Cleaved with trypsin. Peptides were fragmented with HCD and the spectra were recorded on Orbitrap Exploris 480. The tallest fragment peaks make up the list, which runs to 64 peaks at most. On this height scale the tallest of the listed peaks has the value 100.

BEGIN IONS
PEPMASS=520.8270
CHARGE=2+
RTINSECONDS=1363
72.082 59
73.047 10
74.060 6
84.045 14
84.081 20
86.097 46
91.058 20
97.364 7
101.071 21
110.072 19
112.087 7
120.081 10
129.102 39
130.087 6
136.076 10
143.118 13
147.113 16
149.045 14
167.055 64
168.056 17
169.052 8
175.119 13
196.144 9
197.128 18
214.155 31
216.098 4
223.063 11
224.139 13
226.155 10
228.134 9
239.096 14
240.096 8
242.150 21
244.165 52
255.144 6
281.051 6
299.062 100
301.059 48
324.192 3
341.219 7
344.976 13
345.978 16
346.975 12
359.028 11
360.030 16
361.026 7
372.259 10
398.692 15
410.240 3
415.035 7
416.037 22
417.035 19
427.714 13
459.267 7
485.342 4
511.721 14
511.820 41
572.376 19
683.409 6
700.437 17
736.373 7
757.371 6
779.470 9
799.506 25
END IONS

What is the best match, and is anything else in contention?
QLVQSLKPK - high

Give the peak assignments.
72.08  imm(V)
84.05  imm(Q-NH3)
84.08  imm(K-NH3)
86.10  imm(L/I)
101.07  a1
129.10  y1-H2O
130.09  y1-NH3
147.11  y1
214.16  a2
224.14  b2-H2O
226.16  y2-H2O
242.15  b2
244.17  y2
324.19  b3-NH3
341.22  b3
372.26  y3
485.34  y4
511.82  precursor-H2O²⁺
572.38  y5
683.41  y6-NH3
700.44  y6
779.47  b7-H2O
799.51  y7

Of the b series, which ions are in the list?
b2 and b3.

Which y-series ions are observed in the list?
y1, y2, y3, y4, y5, y6 and y7.

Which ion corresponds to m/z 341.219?
m/z 341.219 represents b3, namely the first 3 residues (QLV), charge 1+.